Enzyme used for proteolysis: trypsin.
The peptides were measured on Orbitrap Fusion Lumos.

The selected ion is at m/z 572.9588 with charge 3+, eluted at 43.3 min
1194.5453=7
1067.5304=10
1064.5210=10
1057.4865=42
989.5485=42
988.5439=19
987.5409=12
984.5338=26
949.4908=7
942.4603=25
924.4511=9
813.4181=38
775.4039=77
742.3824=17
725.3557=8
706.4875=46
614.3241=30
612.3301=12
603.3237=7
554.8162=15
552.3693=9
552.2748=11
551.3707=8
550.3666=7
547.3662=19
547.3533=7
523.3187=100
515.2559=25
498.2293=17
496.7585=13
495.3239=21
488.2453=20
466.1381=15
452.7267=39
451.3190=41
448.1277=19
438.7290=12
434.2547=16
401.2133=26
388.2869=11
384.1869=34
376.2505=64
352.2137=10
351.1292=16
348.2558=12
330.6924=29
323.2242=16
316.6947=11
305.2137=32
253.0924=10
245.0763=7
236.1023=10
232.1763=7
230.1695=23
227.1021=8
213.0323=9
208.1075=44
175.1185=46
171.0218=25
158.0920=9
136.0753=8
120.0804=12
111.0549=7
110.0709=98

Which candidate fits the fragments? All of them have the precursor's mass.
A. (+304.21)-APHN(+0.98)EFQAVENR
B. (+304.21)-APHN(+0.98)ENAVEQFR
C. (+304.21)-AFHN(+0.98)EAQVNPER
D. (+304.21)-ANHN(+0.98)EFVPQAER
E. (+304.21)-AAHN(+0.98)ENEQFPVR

C. b and y ions with a match: 2 for A, 2 for B, 16 for C, 4 for D and 4 for E.

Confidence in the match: confident, 99%
Labelled peaks: imm H (110.0709), imm F (120.0804), y_1-NH3 (158.0920), y_1 (175.1185), internal PE (227.1021), internal N(+0.98)E (245.0763), internal HN(+0.98) (253.0924), cleaved tag (305.2137), b_3++ (330.6924), a_1 (348.2558), b_1 (376.2505), y_3-NH3 (384.1869), y_3 (401.2133), b_5++ (452.7267), b_6++ (488.2453), a_2 (495.3239), y_4-NH3 (498.2293), y_4 (515.2559), b_2 (523.3187), b_7++ (552.2748), y_5 (614.3241), y_6-NH3 (725.3557), y_6 (742.3824), b_4 (775.4039), y_7 (813.4181), y_8-H2O (924.4511), y_8 (942.4603), y_9 (1057.4865), y_10 (1194.5453)